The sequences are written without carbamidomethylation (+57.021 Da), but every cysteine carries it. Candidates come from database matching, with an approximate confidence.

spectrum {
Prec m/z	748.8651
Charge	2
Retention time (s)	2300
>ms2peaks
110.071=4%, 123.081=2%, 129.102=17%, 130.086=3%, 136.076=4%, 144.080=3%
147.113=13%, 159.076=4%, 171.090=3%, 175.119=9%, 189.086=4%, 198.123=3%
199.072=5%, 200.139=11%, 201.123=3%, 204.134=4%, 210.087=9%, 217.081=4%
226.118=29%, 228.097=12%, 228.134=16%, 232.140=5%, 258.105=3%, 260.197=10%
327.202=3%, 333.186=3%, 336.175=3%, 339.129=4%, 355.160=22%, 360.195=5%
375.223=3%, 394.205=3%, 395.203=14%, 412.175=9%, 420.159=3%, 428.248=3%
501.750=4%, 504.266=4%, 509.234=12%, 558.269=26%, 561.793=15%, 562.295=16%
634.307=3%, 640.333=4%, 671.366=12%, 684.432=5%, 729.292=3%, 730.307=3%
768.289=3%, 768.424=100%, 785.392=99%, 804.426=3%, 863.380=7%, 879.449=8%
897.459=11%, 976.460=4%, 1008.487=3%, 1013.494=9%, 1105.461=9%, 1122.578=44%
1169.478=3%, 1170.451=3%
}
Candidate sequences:
1. GTSEPQEPPAQDLK | confident, 99%
Elemental formula: C63H101N17O25
Calculated mass: 1495.7155 Da
Mass error: +0.1 ppm
Explained intensity: 46%
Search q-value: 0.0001
Organism: Mus musculus
Fragment annotation: {"147.113": "y1+", "260.197": "y2+", "375.223": "y3+", "671.366": "y6+", "768.424": "y7+", "897.459": "y8+", "1122.578": "y10+", "561.793": "y10++", "159.076": "b2+", "129.102": "y1-H2O+", "130.086": "y1-NH3+", "879.449": "y8-H2O+", "504.266": "y9-H2O++", "228.097": "b3-H2O+", "355.160": "int(EPQ)", "394.205": "int(PPAQ)", "509.234": "int(PPAQD)", "562.295": "y10++ isotope"}

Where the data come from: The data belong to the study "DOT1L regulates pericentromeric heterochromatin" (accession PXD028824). Species sampled: Mus musculus. The digest was prepared with trypsin. Instrument used: Q Exactive Plus.